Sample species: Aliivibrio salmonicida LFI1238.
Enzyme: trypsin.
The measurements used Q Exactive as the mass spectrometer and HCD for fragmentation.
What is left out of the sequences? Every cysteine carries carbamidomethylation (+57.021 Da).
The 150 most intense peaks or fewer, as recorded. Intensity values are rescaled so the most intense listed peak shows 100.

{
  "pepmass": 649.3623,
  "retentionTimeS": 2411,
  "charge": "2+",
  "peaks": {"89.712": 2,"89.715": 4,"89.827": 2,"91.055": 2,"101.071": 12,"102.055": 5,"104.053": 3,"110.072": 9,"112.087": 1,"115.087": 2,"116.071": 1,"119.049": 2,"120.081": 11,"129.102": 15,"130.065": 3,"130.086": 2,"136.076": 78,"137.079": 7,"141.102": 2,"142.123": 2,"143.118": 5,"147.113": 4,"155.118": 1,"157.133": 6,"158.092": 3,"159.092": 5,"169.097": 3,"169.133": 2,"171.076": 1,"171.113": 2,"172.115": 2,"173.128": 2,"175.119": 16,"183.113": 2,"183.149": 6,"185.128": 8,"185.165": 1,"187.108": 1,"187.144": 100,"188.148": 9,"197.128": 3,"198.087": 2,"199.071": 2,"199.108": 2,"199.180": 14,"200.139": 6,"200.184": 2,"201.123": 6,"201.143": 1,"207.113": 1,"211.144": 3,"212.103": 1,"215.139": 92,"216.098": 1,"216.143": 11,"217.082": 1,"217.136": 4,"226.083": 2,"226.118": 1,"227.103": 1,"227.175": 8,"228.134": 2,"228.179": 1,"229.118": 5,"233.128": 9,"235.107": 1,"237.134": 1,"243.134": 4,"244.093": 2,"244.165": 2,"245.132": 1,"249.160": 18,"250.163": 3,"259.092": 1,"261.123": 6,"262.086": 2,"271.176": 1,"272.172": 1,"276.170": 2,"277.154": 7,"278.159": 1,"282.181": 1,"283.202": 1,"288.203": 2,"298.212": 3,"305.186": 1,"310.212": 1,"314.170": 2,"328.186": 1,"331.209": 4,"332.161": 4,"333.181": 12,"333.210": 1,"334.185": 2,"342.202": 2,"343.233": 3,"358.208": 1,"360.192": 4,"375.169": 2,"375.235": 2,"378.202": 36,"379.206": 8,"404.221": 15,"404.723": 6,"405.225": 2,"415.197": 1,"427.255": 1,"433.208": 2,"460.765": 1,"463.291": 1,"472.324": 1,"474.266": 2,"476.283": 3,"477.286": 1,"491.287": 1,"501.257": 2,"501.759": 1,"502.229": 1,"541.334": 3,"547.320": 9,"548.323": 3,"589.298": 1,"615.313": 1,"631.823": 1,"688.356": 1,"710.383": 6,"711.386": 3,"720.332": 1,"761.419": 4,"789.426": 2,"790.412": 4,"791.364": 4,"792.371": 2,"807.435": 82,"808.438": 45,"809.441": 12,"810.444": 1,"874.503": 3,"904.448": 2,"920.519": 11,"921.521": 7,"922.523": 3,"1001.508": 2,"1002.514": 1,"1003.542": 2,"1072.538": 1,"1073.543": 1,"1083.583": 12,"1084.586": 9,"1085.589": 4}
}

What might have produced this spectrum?
TLYLPYATSLR (secure)

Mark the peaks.
187.144,a2
215.139,b2
807.435,y7
136.076,imm Y
808.438,y7 13C
378.202,b3
249.160,internal LY-CO
175.119,y1
404.221,y7(2+)
1083.583,y9
809.441,y7 13C2
920.519,y8
216.143,b2 13C
1084.586,y9 13C
233.128,internal PY-CO
547.320,y5
188.148,a2 13C
379.206,b3 13C
921.521,y8 13C
137.079,imm Y 13C
277.154,internal LY
404.723,y7(2+) 13C
710.383,y6
261.123,internal PY
183.149,internal LP-CO
201.123,internal SL
1085.589,y9 13C2
790.412,y7-NH3
332.161,internal PYA
360.192,b3-H2O
476.283,y4
197.128,b2-H2O
711.386,y6 13C
211.144,internal LP
548.323,y5 13C
250.163,internal LY-CO 13C
922.523,y8 13C2
158.092,y1-NH3
288.203,y2
183.113,internal SL-H2O
405.225,y7(2+) 13C2
375.235,y3
173.128,internal SL-CO
789.426,y7-H2O
433.208,internal PYAT
271.176,y2-NH3
463.291,a4
207.113,internal YA-CO
491.287,b4
460.765,y8(2+)
235.107,internal YA
112.087,imm R-NH3
810.444,y7 13C3
358.208,y3-NH3
278.159,internal LY 13C
477.286,y4 13C

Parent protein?
Glutamate--cysteine ligase (gshA, B6EGB3), residues 223 to 233.

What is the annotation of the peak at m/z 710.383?
Ion y6 is the peak at m/z 710.383: the last 6 residues (YATSLR), charge 1+.